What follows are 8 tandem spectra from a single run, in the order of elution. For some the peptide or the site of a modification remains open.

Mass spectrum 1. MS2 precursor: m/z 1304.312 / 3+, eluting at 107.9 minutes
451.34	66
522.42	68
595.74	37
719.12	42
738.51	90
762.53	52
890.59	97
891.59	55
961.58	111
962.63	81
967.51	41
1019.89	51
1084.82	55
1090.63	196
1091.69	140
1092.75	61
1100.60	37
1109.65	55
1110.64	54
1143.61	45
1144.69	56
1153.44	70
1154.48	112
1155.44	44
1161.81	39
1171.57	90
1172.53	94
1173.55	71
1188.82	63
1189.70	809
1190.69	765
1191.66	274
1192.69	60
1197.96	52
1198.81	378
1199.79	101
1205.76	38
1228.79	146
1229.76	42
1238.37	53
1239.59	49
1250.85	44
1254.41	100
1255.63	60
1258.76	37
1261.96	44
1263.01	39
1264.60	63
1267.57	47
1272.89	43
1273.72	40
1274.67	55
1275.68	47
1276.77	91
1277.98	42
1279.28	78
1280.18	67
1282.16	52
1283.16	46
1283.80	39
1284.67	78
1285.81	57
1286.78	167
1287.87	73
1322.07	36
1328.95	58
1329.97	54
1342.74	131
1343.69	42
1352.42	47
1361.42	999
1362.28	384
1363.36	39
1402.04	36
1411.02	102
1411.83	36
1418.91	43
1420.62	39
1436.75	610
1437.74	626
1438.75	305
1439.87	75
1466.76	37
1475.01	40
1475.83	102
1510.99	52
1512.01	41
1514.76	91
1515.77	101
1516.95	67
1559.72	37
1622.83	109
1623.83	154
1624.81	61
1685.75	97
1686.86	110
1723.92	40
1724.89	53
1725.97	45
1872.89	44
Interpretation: (tmtpro)-QESLQAEVIPDPMEGEQTWPTEEELSEAK(tmtpro) via the M+2 peak (80%); else (tmtpro)-QESLQAEVIPDPMEGEQ(deam)TWPTEEELSEAK(tmtpro) via the M+1 peak (15%)
Deamidation and a 13C precursor both add about 1 Da.
Organism: Homo sapiens
Observed mass: 3909.914 Da (M+2 peak)
Peak annotations (top candidate):
b8: 1189.70
b8 iso1: 1190.69
y10 iso1: 1437.74
y10: 1436.75
b7: 1090.63
b7 iso1: 1091.69
b6: 961.58
y11: 1622.83
b11 iso1: 1515.77
b5: 890.59
b20-H2O²⁺: 1276.77
b11: 1514.76
y4: 738.51
b8-H2O: 1171.57
y2: 522.42
y1: 451.34
b5 iso1: 891.59
y7: 1109.65
b13-H2O: 1724.89
b4: 762.53
y12: 1723.92

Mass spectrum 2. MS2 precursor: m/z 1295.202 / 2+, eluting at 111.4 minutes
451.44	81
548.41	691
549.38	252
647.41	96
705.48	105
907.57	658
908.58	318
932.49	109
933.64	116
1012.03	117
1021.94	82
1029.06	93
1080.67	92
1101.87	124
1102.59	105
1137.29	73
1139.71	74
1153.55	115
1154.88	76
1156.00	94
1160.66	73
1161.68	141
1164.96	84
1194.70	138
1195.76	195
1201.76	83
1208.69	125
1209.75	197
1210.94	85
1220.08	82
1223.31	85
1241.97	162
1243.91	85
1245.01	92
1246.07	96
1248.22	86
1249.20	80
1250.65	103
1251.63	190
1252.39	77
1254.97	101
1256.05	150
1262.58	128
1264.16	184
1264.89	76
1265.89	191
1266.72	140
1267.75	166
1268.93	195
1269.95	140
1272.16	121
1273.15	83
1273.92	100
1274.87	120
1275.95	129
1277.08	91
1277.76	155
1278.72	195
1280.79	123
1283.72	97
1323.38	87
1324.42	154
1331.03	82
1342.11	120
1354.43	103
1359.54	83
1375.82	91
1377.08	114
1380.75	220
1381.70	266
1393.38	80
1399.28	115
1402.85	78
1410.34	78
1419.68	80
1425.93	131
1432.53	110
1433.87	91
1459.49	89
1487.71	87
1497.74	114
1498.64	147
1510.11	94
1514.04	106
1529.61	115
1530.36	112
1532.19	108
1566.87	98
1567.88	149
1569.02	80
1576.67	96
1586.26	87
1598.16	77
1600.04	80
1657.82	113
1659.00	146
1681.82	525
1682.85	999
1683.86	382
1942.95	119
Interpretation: (tmtpro)-LATDNIGYIDWDPYVPK(tmtpro) via the M+1 peak (50%); else (tmtpro)-LATDN(deam)IGYIDWDPYVPK(tmtpro) (45%)
Deamidation and a 13C precursor both add about 1 Da.
Organism: Homo sapiens
Observed mass: 2588.389 Da (M+1 peak)
Peak annotations (top candidate):
y2: 548.41
y5: 907.57
b12: 1681.82
y5 iso1: 908.58
y2 iso1: 549.38
b10: 1380.75
y7: 1208.69
b6: 932.49
b4: 705.48
b11: 1566.87
y3: 647.41
y1: 451.44
y10: 1600.04

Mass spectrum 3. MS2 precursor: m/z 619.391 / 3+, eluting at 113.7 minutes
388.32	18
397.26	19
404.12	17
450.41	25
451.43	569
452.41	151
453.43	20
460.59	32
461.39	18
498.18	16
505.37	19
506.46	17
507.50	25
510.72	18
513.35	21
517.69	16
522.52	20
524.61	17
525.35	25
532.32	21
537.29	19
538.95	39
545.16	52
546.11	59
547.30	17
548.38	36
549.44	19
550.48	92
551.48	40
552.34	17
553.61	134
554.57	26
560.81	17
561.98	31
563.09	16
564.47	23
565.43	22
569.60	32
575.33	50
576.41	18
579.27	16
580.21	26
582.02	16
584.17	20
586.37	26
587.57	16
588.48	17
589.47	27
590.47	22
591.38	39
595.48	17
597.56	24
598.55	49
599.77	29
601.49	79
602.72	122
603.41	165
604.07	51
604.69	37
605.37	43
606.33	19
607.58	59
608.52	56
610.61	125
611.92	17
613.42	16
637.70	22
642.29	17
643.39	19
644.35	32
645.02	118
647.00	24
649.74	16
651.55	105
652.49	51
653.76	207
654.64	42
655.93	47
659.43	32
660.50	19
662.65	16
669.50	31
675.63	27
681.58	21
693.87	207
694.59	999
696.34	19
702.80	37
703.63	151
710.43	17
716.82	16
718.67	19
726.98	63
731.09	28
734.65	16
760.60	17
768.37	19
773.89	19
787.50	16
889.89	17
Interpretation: (tmtpro)-LGAIFLEGVTVK(tmtpro) via the M+1 peak (80%)
Observed mass: 1855.151 Da (M+1 peak)
Peak annotations:
y1: 451.43
b10²⁺: 653.76
y1 iso1: 452.41
b8²⁺: 553.61
b9²⁺: 602.72
y3: 651.55
y2: 550.48
y3 iso1: 652.49
y2 iso1: 551.48
b4: 659.43

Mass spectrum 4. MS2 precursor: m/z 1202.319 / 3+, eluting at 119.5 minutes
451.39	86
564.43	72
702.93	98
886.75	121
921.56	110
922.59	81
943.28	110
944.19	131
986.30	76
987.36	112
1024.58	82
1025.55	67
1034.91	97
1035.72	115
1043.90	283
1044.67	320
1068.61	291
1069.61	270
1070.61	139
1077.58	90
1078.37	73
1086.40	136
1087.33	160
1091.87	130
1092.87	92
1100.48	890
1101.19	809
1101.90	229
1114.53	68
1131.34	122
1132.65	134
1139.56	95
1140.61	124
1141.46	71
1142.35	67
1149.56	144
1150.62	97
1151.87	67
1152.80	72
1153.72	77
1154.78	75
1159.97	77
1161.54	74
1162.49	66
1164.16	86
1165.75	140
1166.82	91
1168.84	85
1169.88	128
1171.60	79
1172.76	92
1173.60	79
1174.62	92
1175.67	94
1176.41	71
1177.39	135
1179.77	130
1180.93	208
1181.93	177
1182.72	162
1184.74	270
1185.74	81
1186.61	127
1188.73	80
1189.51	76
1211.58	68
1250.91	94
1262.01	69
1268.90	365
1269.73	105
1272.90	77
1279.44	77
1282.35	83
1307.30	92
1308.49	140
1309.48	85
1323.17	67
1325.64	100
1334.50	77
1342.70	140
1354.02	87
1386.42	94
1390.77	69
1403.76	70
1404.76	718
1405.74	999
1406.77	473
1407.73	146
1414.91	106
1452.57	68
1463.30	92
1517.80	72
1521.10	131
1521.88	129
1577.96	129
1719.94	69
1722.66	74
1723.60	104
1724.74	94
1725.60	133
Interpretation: (tmtpro)-NFQNIFPPSATLHLSN(deam)IPPSVSEEDLK(tmtpro) via the M+1 peak (90%)
Organism: Homo sapiens
Observed mass: 3603.935 Da (M+1 peak)
Order not fixed by the main ion series: N1-I5, S9-H13, S15-N16, P19-V21
Peak annotations:
b17²⁺: 1100.48
y10: 1404.76
y21²⁺: 1268.90
b6: 1068.61
b18²⁺: 1149.56
b7: 1165.75
y22²⁺: 1342.70
b25²⁺: 1521.10
b13²⁺: 886.75
b5: 921.56
b14²⁺: 943.28
y10²⁺: 702.93
b24²⁺: 1463.30
b7 iso1: 1166.82
y1: 451.39
y6: 1024.58
b5 iso1: 922.59
b19-H2O²⁺: 1188.73
y19²⁺: 1171.60
b22²⁺: 1334.50
y2: 564.43
y11: 1517.80
b10-NH3: 1403.76
y13: 1719.94
y6 iso1: 1025.55

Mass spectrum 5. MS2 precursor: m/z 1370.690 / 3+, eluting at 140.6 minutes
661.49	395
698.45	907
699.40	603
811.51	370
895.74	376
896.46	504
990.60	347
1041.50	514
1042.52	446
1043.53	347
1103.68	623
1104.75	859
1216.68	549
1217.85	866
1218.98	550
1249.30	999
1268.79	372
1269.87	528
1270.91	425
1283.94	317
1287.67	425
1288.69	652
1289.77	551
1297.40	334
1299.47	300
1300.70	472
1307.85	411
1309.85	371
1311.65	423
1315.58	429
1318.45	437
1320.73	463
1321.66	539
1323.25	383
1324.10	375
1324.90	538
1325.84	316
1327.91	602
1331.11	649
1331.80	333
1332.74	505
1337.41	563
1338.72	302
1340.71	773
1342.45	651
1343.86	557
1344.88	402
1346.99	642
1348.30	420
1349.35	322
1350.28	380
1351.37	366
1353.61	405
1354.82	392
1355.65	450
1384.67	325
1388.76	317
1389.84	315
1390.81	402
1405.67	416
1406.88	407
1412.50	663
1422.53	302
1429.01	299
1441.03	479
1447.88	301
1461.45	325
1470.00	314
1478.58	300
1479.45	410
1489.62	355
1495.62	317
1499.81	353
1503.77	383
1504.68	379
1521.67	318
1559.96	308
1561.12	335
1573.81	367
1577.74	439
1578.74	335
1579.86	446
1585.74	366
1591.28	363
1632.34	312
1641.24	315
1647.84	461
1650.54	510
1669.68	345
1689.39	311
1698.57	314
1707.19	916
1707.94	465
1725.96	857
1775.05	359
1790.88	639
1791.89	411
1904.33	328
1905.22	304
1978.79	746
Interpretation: (tmtpro)-LQDISELLATGAGLSESEAEPDGDHN(deam)ITELPQAVAGR via the M+1 peak (80%); else (tmtpro)-LQDISELLATGAGLSESEAEPDGDHNITELPQ(deam)AVAGR via the M+1 peak (5%)
Organism: Homo sapiens
Observed mass: 4109.048 Da (M+1 peak)
Peak annotations (top candidate):
y7: 698.45
y17: 1790.88
b7: 1103.68
b8: 1216.68
y10: 1041.50
y26²⁺: 1332.74
y17 iso1: 1791.89
b3: 661.49
y30²⁺: 1503.77
y24²⁺: 1268.79
y8: 811.51
b6: 990.60
y25²⁺: 1297.40
y14: 1521.67
b11-NH3: 1429.01

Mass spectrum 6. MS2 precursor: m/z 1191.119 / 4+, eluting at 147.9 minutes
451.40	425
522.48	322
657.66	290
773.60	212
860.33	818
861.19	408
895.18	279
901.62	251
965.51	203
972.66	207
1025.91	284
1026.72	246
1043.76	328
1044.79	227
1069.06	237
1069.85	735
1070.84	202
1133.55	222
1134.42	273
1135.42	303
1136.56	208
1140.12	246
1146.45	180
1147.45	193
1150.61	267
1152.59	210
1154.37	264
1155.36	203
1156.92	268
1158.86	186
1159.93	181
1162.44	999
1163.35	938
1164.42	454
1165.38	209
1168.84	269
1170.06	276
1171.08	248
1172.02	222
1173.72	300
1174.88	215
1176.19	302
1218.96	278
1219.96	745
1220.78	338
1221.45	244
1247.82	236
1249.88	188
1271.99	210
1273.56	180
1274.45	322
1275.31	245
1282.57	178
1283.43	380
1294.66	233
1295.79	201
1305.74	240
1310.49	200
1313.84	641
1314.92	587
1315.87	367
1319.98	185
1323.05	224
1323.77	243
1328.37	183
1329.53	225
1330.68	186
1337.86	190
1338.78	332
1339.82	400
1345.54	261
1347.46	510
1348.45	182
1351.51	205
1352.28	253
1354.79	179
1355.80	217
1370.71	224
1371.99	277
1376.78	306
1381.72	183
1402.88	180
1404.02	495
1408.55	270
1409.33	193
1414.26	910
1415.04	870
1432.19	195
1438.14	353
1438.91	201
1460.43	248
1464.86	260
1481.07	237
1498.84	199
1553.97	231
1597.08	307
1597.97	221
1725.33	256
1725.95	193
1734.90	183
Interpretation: (tmtpro)-QNLLQAAGNVGQASGELLQQIGESDTDPHFQDALM(ox)QLAK(tmtpro) via the M+1 peak (60%); else (tmtpro)-QNLLQAAGNVGQASGELLQ(deam)QIGESDTDPHFQDALM(ox)QLAK(tmtpro) (5%); else (tmtpro)-QNLLQAAGNVGQASGELLQQIGESDTDPHFQ(deam)DALM(ox)QLAK(tmtpro) (5%)
Observed mass: 4760.447 Da (M+1 peak)
Peak annotations (top candidate):
y12²⁺: 860.33
b21²⁺: 1219.96
b10: 1313.84
b10 iso1: 1314.92
y1: 451.40
b7: 1043.76
y2: 522.48
y19²⁺: 1218.96
b20-H2O²⁺: 1154.37
b5: 901.62
b7 iso1: 1044.79
b11: 1370.71
b4: 773.60
b6: 972.66
b12: 1498.84
y9: 1337.86
y20²⁺: 1282.57

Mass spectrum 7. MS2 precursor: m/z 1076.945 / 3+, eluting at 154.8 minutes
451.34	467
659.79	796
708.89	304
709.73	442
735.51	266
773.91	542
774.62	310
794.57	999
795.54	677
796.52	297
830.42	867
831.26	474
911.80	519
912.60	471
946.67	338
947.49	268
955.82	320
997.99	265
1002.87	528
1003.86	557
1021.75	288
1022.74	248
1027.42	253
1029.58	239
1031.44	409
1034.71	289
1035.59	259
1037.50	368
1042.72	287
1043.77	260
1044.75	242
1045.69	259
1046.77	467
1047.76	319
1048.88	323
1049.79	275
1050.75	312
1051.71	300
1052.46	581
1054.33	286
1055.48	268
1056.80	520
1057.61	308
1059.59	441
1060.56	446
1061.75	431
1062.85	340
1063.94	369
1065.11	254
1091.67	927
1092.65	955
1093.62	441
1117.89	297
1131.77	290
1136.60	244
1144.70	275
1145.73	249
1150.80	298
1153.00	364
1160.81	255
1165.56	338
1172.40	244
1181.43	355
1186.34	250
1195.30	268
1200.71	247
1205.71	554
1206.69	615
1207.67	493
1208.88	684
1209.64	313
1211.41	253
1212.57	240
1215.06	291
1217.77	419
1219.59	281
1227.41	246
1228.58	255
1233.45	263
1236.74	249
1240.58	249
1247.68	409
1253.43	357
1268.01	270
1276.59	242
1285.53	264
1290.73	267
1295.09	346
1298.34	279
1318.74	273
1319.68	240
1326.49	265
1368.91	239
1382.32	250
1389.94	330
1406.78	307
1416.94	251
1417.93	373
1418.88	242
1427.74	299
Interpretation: (tmtpro)-AVFLLQNNLVELYSLN(deam)PSLPTPQPVR via the M+1 peak (25%); else (tmtpro)-AVFLLQN(deam)NLVELYSLNPSLPTPQPVR via the M+1 peak (15%); else (tmtpro)-AVFLLQNN(deam)LVELYSLNPSLPTPQPVR via the M+1 peak (15%); else (tmtpro)-AVFLLQNNLVELYSLNPSLPTPQPVR via the M+2 peak (5%)
Deamidation and a 13C precursor both add about 1 Da.
Observed mass: 3227.813 Da (M+1 peak)
Peak annotations (top candidate):
y7: 794.57
y10: 1091.67
y11: 1206.69
b13²⁺: 911.80
y11 iso1: 1207.67
b19²⁺: 1217.77
y13: 1406.78
b17²⁺ or y20-H2O²⁺: 1117.89
b4: 735.51
b10: 1416.94

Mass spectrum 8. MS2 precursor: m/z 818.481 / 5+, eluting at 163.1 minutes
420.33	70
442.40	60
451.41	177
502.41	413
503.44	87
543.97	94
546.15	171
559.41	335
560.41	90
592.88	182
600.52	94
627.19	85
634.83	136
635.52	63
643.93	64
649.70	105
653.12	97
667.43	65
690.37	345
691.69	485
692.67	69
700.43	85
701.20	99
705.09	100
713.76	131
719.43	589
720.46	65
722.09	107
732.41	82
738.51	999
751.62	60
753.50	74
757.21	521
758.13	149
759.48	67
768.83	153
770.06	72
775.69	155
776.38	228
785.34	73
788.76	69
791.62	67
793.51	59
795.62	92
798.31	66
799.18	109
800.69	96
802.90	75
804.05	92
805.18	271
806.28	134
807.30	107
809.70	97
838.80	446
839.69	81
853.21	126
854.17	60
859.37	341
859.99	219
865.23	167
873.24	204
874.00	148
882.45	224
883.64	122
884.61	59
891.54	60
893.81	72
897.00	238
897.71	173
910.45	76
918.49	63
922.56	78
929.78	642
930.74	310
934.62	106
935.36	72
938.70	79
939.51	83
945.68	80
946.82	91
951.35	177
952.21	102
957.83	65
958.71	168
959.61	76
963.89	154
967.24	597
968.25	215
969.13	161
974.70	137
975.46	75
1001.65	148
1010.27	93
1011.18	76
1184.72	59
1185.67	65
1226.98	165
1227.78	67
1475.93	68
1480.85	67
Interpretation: (tmtpro)-NTFQSGFLSILYSIGSK(tmtpro)PLQIWDK(tmtpro)K(tmtpro) via the M+1 peak (98%)
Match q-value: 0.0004
Organism: Homo sapiens
Observed mass: 4087.369 Da (M+1 peak)
Order not fixed by the main ion series: N1-F3, F7-L8, S9-I10, S13-I14, S16-K17, P18-Q20, W22-K24
Peak annotations:
b14-H2O²⁺: 929.78
b15²⁺: 967.24
b11²⁺: 757.21
b12²⁺: 838.80
b2-H2O: 502.41
y14³⁺: 859.37
y13³⁺: 805.18
y15³⁺: 897.00
b5: 882.45
y4²⁺: 592.88
y1: 451.41
b17²⁺: 1226.98
y17³⁺: 963.89
b16-H2O²⁺ or y18³⁺: 1001.65
y5²⁺: 649.70
b4: 795.62
b2-H2O iso1: 503.44
b6: 939.51
b14²⁺: 938.70
b3: 667.43
y4: 1184.72

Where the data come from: Taxon: Homo sapiens. Conditions of this sample: strain: HEK293T; material: cultured cells; extract: AHA-labelled newly synthesized proteins, streptavidin enrichment. Protease for the digest: trypsin. Precursors were fragmented using CID; instrument: Orbitrap Fusion Lumos. Fragment m/z values are accurate only to about 0.5.